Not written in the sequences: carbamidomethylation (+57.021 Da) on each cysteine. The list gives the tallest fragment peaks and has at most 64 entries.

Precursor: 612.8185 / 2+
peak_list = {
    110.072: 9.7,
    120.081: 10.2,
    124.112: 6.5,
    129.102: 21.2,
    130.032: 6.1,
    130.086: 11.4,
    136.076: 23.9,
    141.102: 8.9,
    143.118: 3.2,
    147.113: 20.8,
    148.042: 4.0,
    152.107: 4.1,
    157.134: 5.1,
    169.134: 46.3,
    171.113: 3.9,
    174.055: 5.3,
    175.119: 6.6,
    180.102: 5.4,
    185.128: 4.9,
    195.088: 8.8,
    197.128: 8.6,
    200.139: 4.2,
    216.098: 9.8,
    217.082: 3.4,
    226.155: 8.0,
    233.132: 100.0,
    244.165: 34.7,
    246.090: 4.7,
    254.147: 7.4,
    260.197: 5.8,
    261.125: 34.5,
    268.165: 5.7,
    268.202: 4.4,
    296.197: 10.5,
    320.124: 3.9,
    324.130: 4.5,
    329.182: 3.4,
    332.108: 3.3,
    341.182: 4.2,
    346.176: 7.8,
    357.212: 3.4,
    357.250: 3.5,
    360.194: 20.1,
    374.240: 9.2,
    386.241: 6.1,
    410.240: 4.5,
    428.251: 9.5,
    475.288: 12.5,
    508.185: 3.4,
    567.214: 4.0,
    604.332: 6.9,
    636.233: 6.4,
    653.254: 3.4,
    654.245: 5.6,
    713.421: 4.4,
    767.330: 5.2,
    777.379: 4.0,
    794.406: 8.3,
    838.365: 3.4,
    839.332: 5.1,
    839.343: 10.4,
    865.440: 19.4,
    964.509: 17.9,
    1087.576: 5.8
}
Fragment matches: a2 233.132, b2 261.125, y1-H2O 129.102, y1 147.113, b3 360.194, y7 865.440, y8 964.509, y4 475.288, y1-NH3 130.086, b3-CH4SO 296.197, internal-TN 216.098, y3 374.240, b2-CH4SO 197.128, y6 794.406, y5 604.332, y2 260.197, y6-NH3 777.379, internal-W[Trp->Kynurenin]E 320.124, internal-VA 171.113, internal-TNI 329.182, y3-NH3 357.212, internal-VA-CO 143.118
Putative peptide: M[Oxidation]IVAW[Trp->Kynurenin]ETNIK, 90%
Share of listed intensity explained: 51%
Bonds covered: 8 of 9
Source protein: Nucleolar complex protein 2 homolog (LOC118272990, A0A9R0D9R8)
Location: 592-601
Neutral mass: 1223.622 Da
Order not shown by the fragments: M1-I2

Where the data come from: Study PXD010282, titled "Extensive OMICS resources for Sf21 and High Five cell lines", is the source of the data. Species listed for the study: Spodoptera frugiperda and Trichoplusia ni. Sample conditions: strain: Sf21; material: cells; extract: tryptic peptides, high pH reversed-phase prefractionated; method: MaxQuant Andromeda peak list, HCD FTMS. The sample was digested using trypsin. Charge deconvolution was applied to those fragments whose charge was readable.